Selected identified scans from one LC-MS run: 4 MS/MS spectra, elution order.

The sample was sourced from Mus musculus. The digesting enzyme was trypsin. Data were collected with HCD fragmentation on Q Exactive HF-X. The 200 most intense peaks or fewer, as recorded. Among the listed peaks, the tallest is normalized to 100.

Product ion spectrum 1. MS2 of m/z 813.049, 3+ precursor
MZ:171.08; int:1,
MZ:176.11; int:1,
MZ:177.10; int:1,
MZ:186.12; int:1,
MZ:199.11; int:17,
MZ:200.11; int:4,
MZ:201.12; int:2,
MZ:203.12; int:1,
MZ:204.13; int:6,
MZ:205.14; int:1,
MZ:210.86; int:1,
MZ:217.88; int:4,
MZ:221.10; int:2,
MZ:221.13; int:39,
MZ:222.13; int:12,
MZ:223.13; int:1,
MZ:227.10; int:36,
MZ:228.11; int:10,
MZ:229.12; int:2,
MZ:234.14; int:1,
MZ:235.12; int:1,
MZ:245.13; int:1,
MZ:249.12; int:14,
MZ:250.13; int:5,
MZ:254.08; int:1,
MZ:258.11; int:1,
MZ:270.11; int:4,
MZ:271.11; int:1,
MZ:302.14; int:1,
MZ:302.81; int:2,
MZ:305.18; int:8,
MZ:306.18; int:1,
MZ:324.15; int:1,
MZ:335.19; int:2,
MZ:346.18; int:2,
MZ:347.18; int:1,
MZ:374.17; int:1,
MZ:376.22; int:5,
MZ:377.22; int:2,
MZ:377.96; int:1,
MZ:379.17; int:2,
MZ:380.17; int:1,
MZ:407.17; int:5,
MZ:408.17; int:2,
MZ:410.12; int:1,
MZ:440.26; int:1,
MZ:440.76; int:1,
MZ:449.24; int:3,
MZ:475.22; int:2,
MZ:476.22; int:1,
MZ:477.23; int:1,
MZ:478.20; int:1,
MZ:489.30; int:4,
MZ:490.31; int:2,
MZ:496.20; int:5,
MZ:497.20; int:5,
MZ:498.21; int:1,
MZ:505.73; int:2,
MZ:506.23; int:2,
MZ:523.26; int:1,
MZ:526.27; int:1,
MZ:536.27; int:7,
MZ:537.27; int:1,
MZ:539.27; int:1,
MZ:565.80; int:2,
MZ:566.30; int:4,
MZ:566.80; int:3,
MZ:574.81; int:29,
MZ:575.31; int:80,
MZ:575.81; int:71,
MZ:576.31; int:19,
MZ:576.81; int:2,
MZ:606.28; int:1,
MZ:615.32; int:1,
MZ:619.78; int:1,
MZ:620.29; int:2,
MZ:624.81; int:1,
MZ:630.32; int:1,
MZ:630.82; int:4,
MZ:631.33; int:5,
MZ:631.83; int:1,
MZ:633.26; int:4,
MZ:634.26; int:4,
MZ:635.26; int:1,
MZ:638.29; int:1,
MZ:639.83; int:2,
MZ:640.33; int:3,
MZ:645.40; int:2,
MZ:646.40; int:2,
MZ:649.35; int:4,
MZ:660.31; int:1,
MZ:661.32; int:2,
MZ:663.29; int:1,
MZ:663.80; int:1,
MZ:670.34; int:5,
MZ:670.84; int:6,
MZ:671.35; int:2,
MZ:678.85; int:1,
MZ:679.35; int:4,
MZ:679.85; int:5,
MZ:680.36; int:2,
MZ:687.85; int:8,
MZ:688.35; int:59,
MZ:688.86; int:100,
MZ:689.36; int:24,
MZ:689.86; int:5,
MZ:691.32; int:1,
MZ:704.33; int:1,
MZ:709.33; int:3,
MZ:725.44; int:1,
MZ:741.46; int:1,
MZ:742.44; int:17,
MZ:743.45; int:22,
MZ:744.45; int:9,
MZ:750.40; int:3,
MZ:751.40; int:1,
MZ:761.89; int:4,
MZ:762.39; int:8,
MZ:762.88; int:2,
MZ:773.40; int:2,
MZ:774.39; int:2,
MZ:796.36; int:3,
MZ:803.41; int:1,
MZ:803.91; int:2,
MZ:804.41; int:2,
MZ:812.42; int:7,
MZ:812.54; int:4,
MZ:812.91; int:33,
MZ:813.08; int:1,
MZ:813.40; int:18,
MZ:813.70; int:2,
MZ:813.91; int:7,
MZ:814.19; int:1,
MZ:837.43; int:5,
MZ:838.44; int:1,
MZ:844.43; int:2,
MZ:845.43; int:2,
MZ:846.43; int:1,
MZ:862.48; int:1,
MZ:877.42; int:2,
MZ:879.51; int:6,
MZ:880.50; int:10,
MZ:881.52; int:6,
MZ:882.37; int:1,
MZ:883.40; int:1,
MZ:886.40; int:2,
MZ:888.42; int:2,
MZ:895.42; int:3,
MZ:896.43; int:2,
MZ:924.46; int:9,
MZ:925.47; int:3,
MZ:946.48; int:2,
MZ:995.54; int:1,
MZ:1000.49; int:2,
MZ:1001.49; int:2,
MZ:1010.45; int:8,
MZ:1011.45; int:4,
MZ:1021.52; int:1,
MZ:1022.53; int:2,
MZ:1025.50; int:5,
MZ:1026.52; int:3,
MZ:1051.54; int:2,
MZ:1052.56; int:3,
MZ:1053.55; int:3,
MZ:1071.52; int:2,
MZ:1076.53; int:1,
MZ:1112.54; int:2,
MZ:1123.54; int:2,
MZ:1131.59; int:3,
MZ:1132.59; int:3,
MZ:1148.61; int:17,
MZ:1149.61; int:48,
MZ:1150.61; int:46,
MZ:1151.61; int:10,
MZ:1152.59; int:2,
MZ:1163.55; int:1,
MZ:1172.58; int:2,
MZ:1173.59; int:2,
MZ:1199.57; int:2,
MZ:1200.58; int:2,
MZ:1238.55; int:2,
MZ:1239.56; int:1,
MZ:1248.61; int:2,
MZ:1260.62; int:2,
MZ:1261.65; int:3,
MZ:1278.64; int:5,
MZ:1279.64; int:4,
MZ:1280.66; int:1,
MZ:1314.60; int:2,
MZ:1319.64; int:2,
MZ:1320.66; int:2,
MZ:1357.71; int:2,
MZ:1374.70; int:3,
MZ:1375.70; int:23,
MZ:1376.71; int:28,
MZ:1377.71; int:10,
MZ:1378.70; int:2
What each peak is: 234.14 is y2 +SK | 335.19 is y3 +T | 449.24 is y4 +N | 536.27 is y5 +S | 649.35 is y6 +L | 750.40 is y7 +T | 837.43 is y8 +S | 924.46 is y9 +S | 1025.50 is y10 +T | 1112.54 is y11 +S | 1199.57 is y12 +S | 1314.60 is y13 +D | 638.29 is b6 | 709.33 is b7 +A | 796.36 is b8 +S | 895.42 is b9 +V | 1010.45 is b10 +D | 505.73 is b10++ | 1123.54 is b11 +L | 1238.55 is b12 +D | 619.78 is b12++ | 663.29 is b13++ +S | 620.29 is b6-H2O | 691.32 is b7-H2O | 877.42 is b9-H2O | 506.23 is b10++ 13C | 537.27 is y5 13C | 663.80 is b13++ 13C | 751.40 is y7 13C | 896.43 is b9 13C | 925.47 is y9 13C | 1011.45 is b10 13C | 1200.58 is y12 13C | 1239.56 is b12 13C
Ranked matches:
* GLQDHSASVDLDSSTSSTLSNTSK (prob. 90%)
Calculated monoisotopic mass: 2436.1252 Da | Protein: TBC1 domain family member 1 (Tbc1d1, Q60949) | Precursor neutral mass: 2436.125 Da

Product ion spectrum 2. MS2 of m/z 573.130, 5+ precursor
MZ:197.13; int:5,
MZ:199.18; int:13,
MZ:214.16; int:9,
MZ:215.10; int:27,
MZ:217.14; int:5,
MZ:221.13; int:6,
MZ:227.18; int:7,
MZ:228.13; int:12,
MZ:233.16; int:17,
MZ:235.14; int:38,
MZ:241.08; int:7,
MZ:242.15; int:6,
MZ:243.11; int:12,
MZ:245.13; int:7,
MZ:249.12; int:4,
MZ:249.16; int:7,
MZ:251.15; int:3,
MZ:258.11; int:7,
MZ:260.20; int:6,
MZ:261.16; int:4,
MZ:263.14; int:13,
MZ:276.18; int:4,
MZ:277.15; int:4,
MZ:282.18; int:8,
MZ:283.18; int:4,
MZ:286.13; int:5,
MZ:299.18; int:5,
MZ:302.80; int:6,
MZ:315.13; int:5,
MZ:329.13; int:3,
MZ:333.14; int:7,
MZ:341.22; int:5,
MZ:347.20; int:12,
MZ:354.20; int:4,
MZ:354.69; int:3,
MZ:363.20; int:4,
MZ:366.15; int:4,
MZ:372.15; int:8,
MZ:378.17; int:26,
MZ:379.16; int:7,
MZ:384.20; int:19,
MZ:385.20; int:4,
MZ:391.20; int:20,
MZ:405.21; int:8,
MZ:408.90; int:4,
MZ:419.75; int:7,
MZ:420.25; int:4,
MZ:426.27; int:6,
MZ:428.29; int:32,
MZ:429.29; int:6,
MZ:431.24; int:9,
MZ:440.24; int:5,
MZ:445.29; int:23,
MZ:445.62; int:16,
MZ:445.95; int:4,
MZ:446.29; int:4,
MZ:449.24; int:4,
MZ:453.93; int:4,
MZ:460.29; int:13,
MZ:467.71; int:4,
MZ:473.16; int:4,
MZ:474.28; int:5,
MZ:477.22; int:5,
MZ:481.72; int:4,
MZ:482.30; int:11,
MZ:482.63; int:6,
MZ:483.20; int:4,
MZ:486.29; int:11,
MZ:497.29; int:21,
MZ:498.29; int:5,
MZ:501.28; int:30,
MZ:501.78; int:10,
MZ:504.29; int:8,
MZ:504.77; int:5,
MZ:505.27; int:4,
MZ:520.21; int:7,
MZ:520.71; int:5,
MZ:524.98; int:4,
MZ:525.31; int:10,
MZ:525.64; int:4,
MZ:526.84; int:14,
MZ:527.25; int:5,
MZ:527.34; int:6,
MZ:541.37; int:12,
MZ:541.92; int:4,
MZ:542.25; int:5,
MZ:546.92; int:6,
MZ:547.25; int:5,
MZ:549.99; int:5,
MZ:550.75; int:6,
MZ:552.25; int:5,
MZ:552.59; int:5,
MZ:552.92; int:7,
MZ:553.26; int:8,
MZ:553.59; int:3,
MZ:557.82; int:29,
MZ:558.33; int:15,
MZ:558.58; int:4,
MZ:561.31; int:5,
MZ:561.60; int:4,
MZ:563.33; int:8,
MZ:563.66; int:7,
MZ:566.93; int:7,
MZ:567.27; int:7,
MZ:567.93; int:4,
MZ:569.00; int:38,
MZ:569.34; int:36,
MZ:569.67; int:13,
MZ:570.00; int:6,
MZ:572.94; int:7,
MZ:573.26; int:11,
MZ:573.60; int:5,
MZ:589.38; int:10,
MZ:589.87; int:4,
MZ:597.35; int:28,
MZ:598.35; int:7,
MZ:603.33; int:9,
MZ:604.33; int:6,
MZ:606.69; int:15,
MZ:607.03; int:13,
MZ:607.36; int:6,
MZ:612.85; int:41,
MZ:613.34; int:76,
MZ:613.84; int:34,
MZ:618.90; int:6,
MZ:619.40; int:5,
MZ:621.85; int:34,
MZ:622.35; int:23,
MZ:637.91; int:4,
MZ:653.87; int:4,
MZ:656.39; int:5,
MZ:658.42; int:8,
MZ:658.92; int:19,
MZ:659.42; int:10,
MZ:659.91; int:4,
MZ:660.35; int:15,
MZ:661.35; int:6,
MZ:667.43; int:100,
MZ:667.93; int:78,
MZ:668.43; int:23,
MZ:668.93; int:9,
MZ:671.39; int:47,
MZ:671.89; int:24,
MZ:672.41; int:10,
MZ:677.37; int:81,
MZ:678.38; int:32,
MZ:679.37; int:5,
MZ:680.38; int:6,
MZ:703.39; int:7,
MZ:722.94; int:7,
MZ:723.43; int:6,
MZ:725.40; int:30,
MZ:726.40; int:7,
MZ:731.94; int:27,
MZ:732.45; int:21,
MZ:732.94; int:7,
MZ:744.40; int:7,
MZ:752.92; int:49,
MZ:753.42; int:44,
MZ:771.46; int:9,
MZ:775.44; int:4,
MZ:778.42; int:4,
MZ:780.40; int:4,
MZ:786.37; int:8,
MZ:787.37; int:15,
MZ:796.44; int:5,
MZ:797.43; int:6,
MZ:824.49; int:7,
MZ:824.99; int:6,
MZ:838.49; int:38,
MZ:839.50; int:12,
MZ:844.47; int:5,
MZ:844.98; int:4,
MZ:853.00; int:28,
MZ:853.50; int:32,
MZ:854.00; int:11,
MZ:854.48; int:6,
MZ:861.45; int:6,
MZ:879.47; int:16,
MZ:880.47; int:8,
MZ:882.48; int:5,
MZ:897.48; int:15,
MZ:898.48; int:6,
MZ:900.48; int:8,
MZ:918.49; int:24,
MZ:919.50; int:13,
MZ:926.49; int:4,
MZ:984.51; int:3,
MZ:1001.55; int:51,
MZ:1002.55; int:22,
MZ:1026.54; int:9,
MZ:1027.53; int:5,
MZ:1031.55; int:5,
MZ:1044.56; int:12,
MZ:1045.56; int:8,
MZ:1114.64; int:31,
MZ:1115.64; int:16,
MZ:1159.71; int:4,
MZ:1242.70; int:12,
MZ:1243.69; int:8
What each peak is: 526.84 is y8++ | 618.90 is y10++ +AL | 667.43 is y11++ +P | 445.29 is y11+++ | 731.94 is y12++ +E | 824.49 is y14++ +GQ | 549.99 is y14+++ | 853.00 is y15++ +G | 569.00 is y15+++ | 606.69 is y16+++ +I | 384.20 is b3 +VFH | 497.29 is b4 +L | 796.44 is b7 +PTT | 897.48 is b8 +T | 449.24 is b8++ | 1044.56 is b9 +F | 844.47 is b23+++ | 658.42 is y11-H2O++ | 658.92 is y11-NH3++ | 722.94 is y12-H2O++ | 723.43 is y12-NH3++ | 677.37 is b6-H2O | 778.42 is b7-H2O | 879.47 is b8-H2O | 440.24 is b8-H2O++ | 1026.54 is b9-H2O | 1001.55 is b19-H2O++ | 228.13 is internal IGG | 243.11 is internal GGQ | 282.18 is internal PAL | 315.13 is internal GQE | 372.15 is internal GGQE | 661.35 is internal PTTTFI | 385.20 is b3 13C | 445.62 is y11+++ 13C | 445.95 is y11+++ 13C2 | 446.29 is y11+++ 13C3 | 498.29 is b4 13C | 527.34 is y8++ 13C | 569.34 is y15+++ 13C | 569.67 is y15+++ 13C2 | 570.00 is y15+++ 13C3 | 607.03 is y16+++ 13C | 607.36 is y16+++ 13C2 | 619.40 is y10++ 13C | 659.42 is y11-NH3++ 13C | 667.93 is y11++ 13C | 668.43 is y11++ 13C2 | 668.93 is y11++ 13C3 | 678.38 is b6-H2O 13C | 732.45 is y12++ 13C | 824.99 is y14++ 13C | 853.50 is y15++ 13C | 854.00 is y15++ 13C2 | 880.47 is b8-H2O 13C | 898.48 is b8 13C | 1045.56 is b9 13C
Ranked matches:
* VFHLPTTTFIGGQEPALPLREIIRR (prob. 90%)
Calculated monoisotopic mass: 2860.6076 Da | Protein: 2-oxoglutarate dehydrogenase complex component E1 (Ogdh, Q60597) | Precursor neutral mass: 2860.614 Da
Further peaks fit a co-eluting peptide: DVYVQLYLQHLTAR/3 at m/z 573.65, with 215.10 is b2 | 347.20 is y3 | 378.17 is b3 | 460.29 is y4 | 597.35 is y5 | 725.40 is y6 | 838.49 is y7 | 1114.64 is y9 | 1242.70 is y10

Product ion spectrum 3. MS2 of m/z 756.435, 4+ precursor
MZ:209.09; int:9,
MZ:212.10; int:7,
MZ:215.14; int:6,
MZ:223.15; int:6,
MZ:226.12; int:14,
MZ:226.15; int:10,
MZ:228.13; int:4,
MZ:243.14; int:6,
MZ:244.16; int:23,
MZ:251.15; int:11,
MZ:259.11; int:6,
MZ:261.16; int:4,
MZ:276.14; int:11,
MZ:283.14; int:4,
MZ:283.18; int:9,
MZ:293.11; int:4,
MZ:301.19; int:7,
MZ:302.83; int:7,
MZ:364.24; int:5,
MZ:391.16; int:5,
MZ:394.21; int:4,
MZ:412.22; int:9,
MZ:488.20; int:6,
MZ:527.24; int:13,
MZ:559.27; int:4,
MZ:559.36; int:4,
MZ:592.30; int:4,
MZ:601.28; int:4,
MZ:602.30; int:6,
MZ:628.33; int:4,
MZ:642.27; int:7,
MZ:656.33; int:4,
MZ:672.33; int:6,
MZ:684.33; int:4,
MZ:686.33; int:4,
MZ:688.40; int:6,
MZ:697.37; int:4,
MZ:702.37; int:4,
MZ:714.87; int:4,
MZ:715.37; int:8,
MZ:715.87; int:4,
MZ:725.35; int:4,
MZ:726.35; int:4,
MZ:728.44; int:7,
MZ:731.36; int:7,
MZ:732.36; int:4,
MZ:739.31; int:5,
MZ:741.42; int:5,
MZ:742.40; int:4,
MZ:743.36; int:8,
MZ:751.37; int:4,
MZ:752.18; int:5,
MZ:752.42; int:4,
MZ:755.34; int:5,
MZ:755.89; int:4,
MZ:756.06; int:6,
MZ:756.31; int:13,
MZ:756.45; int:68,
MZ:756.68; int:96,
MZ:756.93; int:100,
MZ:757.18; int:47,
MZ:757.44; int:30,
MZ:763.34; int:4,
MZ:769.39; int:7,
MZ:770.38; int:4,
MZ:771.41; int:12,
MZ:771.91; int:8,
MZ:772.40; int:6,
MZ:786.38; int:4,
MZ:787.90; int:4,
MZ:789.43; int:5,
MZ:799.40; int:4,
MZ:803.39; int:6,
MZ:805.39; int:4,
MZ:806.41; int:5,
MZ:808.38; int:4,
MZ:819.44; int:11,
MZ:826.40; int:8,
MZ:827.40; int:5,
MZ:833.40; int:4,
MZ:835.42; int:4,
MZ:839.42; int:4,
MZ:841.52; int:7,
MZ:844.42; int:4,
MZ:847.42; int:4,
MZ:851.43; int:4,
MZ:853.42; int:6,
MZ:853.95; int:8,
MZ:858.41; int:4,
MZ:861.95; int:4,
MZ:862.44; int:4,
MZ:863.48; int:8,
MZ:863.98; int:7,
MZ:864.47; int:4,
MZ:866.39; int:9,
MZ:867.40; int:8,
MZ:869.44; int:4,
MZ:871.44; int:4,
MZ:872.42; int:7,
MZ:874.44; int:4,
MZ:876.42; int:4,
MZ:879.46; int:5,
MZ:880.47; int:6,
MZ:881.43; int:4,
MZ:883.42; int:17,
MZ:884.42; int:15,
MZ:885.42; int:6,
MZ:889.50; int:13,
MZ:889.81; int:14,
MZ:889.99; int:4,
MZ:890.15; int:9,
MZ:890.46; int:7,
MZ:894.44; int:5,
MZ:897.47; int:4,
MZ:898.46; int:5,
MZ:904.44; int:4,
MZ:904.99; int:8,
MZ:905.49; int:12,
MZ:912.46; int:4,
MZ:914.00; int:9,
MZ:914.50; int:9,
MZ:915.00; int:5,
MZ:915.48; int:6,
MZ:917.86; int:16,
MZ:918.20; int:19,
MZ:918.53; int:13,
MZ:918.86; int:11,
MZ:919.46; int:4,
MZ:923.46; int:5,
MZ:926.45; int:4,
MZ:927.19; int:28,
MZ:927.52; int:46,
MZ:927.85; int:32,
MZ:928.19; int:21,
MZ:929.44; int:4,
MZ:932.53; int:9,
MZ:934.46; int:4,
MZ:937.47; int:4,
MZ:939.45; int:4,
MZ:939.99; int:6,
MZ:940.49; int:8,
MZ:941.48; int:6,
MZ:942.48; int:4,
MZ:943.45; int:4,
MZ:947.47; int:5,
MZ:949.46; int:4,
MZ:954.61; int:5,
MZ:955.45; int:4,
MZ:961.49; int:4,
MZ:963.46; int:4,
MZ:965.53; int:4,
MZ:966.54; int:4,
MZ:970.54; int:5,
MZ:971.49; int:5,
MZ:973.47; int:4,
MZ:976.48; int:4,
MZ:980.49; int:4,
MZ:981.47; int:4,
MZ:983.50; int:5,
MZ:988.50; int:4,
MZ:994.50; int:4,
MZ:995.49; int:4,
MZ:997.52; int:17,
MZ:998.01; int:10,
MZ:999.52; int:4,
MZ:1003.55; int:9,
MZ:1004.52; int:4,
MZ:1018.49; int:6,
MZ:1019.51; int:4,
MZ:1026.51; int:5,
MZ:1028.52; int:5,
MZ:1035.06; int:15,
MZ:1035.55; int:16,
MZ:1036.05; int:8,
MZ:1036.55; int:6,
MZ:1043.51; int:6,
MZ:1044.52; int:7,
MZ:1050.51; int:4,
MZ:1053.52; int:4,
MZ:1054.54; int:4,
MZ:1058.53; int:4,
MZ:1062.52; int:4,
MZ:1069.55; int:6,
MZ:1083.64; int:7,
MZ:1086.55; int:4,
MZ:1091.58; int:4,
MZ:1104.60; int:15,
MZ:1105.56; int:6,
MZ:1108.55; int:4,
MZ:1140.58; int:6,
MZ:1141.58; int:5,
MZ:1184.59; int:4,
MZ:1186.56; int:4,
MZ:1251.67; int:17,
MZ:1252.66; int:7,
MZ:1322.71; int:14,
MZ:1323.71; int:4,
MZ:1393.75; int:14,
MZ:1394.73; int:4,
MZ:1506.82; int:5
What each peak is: 244.16 is y2 +PK | 728.44 is y6 | 841.52 is y7 +L | 954.61 is y8 +L | 1083.64 is y9 +E | 276.14 is b2 +FQ | 714.87 is b11++ | 771.41 is b12++ +I | 863.48 is b14++ +LA | 914.00 is b15++ +T | 970.54 is b16++ +I | 1035.06 is b17++ +E | 889.50 is b22+++ | 927.19 is b23+++ +L | 226.15 is y2-H2O | 259.11 is b2-NH3 | 926.45 is b7-NH3 | 819.44 is b13-NH3++ | 904.99 is b15-H2O++ | 905.49 is b15-NH3++ | 752.18 is precursor-NH3++++ | 752.42 is precursor-NH3++++ 13C | 771.91 is b12++ 13C | 863.98 is b14++ 13C | 864.47 is b14++ 13C2 | 914.50 is b15++ 13C | 915.00 is b15++ 13C2 | 927.52 is b23+++ 13C | 927.85 is b23+++ 13C2 | 928.19 is b23+++ 13C3
Ranked matches:
* FQREERPLFPQILATIELLQRSLPK (prob. 90%)
Calculated monoisotopic mass: 3021.7128 Da | Protein: Serine/threonine-protein kinase A-Raf (Araf, P04627) | Precursor neutral mass: 3021.711 Da

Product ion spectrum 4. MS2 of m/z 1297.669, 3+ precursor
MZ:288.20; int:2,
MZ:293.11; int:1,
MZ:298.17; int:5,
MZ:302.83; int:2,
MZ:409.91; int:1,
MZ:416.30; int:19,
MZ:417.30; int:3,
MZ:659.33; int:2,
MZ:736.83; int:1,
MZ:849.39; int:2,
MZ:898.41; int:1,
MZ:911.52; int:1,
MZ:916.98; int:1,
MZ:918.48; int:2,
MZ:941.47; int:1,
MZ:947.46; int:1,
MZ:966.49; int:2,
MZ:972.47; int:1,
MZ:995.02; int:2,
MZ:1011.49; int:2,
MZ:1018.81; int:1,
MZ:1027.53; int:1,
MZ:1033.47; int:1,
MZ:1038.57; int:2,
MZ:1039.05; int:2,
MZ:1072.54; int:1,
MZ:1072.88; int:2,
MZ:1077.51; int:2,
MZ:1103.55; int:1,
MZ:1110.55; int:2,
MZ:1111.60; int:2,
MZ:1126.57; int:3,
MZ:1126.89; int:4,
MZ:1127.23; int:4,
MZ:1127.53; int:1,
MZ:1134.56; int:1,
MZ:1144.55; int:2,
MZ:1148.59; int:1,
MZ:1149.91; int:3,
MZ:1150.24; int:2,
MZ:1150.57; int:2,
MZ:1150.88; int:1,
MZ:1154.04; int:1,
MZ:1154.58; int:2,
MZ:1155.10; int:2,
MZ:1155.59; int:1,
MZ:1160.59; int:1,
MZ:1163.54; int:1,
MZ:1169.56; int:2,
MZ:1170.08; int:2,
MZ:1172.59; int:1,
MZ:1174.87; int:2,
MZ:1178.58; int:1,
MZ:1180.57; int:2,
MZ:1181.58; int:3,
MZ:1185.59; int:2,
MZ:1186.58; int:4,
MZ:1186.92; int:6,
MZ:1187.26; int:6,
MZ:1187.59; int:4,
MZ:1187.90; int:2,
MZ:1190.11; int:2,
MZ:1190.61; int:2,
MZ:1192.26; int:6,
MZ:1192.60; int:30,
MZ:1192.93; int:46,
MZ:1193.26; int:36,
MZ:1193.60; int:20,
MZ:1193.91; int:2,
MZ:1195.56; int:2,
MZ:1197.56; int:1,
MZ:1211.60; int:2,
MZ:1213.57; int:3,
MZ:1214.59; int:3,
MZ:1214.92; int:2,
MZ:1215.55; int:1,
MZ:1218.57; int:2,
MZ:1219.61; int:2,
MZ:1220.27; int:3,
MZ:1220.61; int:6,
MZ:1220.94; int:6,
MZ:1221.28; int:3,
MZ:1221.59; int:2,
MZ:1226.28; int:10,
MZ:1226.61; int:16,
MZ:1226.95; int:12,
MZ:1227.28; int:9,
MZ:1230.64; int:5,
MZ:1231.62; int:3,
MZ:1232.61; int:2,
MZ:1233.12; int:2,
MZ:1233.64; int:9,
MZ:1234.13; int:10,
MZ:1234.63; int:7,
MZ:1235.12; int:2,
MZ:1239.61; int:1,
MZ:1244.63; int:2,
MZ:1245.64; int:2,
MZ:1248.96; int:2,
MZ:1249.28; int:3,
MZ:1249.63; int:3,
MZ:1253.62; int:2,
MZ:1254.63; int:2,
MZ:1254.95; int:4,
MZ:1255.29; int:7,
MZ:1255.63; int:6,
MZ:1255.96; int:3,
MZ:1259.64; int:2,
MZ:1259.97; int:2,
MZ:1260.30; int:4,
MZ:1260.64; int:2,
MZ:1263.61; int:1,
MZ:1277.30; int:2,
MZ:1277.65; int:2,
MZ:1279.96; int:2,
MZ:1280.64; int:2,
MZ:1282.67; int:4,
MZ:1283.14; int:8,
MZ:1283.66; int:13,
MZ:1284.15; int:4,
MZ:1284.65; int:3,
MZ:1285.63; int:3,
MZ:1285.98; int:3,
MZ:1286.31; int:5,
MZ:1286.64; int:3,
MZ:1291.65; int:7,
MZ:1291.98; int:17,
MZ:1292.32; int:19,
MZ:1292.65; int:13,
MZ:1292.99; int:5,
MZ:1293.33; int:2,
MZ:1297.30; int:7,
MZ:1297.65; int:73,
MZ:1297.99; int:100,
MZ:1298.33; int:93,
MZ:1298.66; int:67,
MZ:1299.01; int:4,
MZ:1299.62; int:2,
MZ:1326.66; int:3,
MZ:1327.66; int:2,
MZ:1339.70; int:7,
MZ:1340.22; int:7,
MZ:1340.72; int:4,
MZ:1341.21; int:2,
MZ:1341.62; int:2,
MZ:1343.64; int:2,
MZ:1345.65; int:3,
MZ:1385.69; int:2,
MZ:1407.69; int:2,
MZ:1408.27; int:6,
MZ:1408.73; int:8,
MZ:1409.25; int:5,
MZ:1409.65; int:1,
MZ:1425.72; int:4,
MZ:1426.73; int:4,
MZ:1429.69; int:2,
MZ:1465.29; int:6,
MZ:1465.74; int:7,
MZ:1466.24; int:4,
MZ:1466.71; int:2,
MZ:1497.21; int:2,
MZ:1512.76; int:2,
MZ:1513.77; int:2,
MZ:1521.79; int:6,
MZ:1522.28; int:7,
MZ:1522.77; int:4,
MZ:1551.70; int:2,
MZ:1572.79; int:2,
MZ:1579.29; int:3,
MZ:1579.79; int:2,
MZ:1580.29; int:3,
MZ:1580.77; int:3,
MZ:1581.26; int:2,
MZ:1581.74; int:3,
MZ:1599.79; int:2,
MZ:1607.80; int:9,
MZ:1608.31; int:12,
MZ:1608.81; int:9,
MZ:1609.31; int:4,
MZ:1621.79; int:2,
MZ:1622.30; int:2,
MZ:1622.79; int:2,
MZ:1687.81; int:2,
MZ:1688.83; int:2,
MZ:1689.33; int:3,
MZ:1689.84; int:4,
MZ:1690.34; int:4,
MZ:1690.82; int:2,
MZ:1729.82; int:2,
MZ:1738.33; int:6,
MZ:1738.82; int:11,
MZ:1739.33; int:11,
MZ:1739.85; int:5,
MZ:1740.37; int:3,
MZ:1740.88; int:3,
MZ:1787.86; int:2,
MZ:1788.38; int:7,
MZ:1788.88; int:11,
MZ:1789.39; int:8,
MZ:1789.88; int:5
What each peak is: 416.30 is y3 +LRK | 1111.60 is y10 | 1154.58 is y21++ | 1190.11 is y22++ +A | 1233.64 is y23++ +S | 1283.14 is y24++ +V | 1339.70 is y25++ +L | 1408.27 is y26++ +H | 1465.29 is y27++ +N | 1521.79 is y28++ +L | 1607.80 is y30++ +GD | 1788.38 is y33++ +PTY | 1192.60 is y33+++ | 1226.28 is y34+++ +T | 1259.97 is y35+++ +T | 849.39 is b8 | 1213.57 is b11 +LNH | 1326.66 is b12 +L | 1425.72 is b13 +V | 1512.76 is b14 +S | 1738.33 is b33++ | 298.17 is b3-H2O | 659.33 is b6-H2O | 1195.56 is b11-H2O | 1407.69 is b13-H2O | 1408.73 is b13-NH3 | 1579.29 is b30-H2O++ | 1729.82 is b33-NH3++ | 1298.66 is a12 | 1291.65 is precursor-H2O+++ | 417.30 is y3 13C | 1190.61 is y22++ 13C | 1192.93 is y33+++ 13C | 1193.26 is y33+++ 13C2 | 1193.60 is y33+++ 13C3 | 1226.61 is y34+++ 13C | 1226.95 is y34+++ 13C2 | 1227.28 is y34+++ 13C3 | 1234.13 is y23++ 13C | 1234.63 is y23++ 13C2 | 1235.12 is y23++ 13C3 | 1260.30 is y35+++ 13C | 1260.64 is y35+++ 13C2 | 1291.98 is precursor-H2O+++ 13C | 1292.32 is precursor-H2O+++ 13C2 | 1292.65 is precursor-H2O+++ 13C3 | 1327.66 is b12 13C | 1426.73 is b13 13C | 1513.77 is b14 13C | 1522.28 is y28++ 13C | 1522.77 is y28++ 13C2 | 1579.79 is b30-H2O++ 13C | 1580.29 is b30-H2O++ 13C2 | 1608.31 is y30++ 13C | 1608.81 is y30++ 13C2 | 1609.31 is y30++ 13C3 | 1738.82 is b33++ 13C | 1739.33 is b33++ 13C2 | 1739.85 is b33++ 13C3 | 1788.88 is y33++ 13C | 1789.39 is y33++ 13C2 | 1789.88 is y33++ 13C3
Ranked matches:
* LTTPTYGDLNHLVSATM[+15.9949]SGVTTSLRFPGQLNADLRK (prob. 90%)
Calculated monoisotopic mass: 3889.9996 Da | Protein: Tubulin beta-6 chain (Tubb6, Q922F4) | Precursor neutral mass: 3889.985 Da